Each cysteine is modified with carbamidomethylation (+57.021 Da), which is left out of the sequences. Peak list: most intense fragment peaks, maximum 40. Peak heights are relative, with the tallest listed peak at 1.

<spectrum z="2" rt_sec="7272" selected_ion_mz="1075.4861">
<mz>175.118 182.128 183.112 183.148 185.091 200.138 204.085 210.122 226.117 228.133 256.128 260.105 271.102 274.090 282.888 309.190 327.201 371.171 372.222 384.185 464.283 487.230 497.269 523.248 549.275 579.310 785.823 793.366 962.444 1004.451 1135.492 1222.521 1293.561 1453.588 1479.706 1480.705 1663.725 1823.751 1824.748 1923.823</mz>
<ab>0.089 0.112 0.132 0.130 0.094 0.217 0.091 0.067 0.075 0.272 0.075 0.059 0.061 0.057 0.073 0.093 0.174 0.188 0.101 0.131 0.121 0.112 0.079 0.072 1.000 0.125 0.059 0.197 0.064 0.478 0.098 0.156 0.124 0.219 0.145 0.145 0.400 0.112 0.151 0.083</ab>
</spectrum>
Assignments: y1 = 175.118, y4 = 549.275, y8 = 1004.451, y9 = 1135.492, y10 = 1222.521, y11 = 1293.561, y12 = 1453.588, y14 = 1663.725, y15 = 1823.751, b2 = 228.133, b3 = 327.201, b4 = 487.230, b2-H2O = 210.122, b3-H2O = 309.190, a2 = 200.138, int. VC = 260.105, int. CPI = 371.171, y15 13C = 1824.748
Suggested sequence: QVVCPICASMPWGDPNYR (confident)
Modifications: only the fixed ones
Formula: C93H140N26O27S3
Matched intensity: 64%
Cleavages seen: 10 of 17
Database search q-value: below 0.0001
Order not fixed by the main ion series: Q1-V2, P5-I6, P11-D14, P15-Y17

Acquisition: Sample: Sparus aurata. Sample conditions: material: skin mucus; treatment: hypoxia. The digest was prepared with trypsin. Mass spectrometer: Q Exactive.